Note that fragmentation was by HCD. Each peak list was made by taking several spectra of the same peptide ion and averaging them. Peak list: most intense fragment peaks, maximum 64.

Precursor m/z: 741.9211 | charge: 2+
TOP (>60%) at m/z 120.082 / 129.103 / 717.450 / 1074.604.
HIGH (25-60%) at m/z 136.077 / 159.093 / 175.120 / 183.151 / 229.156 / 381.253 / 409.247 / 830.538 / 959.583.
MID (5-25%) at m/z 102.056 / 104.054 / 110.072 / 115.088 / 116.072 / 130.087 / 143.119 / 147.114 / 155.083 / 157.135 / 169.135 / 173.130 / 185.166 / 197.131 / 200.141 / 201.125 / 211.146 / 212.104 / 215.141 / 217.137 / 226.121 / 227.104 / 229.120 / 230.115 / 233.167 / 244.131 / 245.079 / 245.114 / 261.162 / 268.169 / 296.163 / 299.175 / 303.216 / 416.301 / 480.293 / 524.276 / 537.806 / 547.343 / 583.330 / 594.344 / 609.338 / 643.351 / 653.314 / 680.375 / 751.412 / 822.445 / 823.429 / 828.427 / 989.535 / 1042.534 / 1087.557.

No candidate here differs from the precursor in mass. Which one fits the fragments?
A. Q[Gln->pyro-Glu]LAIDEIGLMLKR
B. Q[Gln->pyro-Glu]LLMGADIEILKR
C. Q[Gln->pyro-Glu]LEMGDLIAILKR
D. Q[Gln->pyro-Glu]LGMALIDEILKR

A fits best.

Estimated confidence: 99%
Peak labels: {"y1+": 175.120, "y2+": 303.216, "y3+": 416.301, "y4+": 547.343, "y6+": 717.450, "y7+": 830.538, "y8+": 959.583, "y8++": 480.293, "y9+": 1074.604, "y9++": 537.806, "y10++": 594.344, "b3+": 296.163, "b4+": 409.247, "b5+": 524.276, "b6+": 653.314, "b8+": 823.429, "a2+": 197.131, "a3+": 268.169, "a4+": 381.253, "immonium E": 102.056, "immonium M": 104.054}